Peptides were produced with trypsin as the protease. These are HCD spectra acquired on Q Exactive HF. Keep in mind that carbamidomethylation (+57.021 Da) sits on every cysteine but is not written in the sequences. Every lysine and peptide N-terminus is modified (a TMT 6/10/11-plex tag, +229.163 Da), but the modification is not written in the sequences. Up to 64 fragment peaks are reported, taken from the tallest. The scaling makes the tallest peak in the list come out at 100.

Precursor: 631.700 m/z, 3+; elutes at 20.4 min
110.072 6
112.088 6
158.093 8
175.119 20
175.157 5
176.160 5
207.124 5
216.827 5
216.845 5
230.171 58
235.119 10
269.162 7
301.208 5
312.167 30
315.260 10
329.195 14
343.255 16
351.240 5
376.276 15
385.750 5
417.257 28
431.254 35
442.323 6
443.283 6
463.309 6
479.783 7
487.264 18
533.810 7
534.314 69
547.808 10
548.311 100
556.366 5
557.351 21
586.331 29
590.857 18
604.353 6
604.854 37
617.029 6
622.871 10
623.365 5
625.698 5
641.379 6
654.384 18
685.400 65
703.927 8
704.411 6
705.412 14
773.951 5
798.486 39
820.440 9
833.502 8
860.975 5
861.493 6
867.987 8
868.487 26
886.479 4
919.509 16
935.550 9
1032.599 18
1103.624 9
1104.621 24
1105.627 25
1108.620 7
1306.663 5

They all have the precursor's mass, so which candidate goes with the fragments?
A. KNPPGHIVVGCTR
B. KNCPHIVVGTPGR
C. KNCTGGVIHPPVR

Best fit: B

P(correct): 0.99
Identified fragments:
b5++: 548.311
y7+: 685.400
intact tag: 230.171
y8+: 798.486
b6++: 604.854
b3++: 431.254
y3-NH3+: 312.167
y6+: 586.331
y1+: 175.119
y5+: 487.264
b7++: 654.384
y10+: 1032.599
y3+: 329.195
internal PH: 235.119
y9+: 935.550
a3+: 833.502
b8++: 703.927
y1-NH3+: 158.093
b4++: 479.783
Imm-R-NH3: 112.088
Imm-H: 110.072
prec-H2O+++: 625.698
b2++: 351.240
internal PH-CO: 207.124
b10-H2O++: 773.951
y12+: 1306.663
Probable co-eluting peptide: IVDQNSK (2+), giving y1+ 376.276, b2+ 442.323, y2+ 463.309, b3+ 557.351, y4+ 705.412, y5+ 820.440, b6+ 886.479, y6+ 919.509